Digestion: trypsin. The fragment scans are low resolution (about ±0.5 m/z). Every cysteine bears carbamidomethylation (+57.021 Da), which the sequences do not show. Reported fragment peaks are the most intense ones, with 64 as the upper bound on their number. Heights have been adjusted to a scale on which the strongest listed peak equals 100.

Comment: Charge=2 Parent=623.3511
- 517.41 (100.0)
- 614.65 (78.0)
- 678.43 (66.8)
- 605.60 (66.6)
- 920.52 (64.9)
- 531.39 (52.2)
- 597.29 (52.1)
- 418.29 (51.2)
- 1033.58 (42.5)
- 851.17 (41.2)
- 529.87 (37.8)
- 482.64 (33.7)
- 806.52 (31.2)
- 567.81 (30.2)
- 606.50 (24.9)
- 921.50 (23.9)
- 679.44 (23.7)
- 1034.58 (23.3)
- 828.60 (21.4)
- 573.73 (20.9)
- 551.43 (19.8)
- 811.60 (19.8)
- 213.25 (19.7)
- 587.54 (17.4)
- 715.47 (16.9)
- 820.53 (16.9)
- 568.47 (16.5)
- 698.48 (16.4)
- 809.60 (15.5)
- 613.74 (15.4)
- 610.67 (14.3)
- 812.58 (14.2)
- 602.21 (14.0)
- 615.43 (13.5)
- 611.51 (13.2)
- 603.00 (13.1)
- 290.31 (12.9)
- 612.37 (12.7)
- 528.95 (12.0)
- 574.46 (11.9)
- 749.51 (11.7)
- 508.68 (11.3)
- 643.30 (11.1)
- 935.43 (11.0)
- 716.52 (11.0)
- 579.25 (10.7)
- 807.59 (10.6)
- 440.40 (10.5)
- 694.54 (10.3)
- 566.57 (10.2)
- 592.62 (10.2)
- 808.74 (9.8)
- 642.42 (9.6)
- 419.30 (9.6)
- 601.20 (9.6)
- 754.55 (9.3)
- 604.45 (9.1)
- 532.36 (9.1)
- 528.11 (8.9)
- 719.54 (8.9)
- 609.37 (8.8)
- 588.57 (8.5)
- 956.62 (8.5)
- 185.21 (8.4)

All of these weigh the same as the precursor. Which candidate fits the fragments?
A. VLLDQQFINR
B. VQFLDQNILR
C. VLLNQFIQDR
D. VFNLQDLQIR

Choice C (VLLNQFIQDR).

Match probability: 99%
Peak annotations: 185.21 -> a(2), 213.25 -> b(2), 290.31 -> y(2), 418.29 -> y(3), 419.30 -> y(3) isotope, 440.40 -> b(4), 517.41 -> y(8)++, 531.39 -> y(4), 532.36 -> y(4) isotope, 551.43 -> b(5)-NH3, 568.47 -> b(5), 614.65 -> parent-H2O++, 678.43 -> y(5), 679.44 -> y(5) isotope, 698.48 -> b(6)-NH3, 715.47 -> b(6), 806.52 -> y(6), 807.59 -> y(6) isotope, 811.60 -> b(7)-NH3, 828.60 -> b(7), 920.52 -> y(7), 921.50 -> y(7) isotope, 956.62 -> b(8), 1033.58 -> y(8), 1034.58 -> y(8) isotope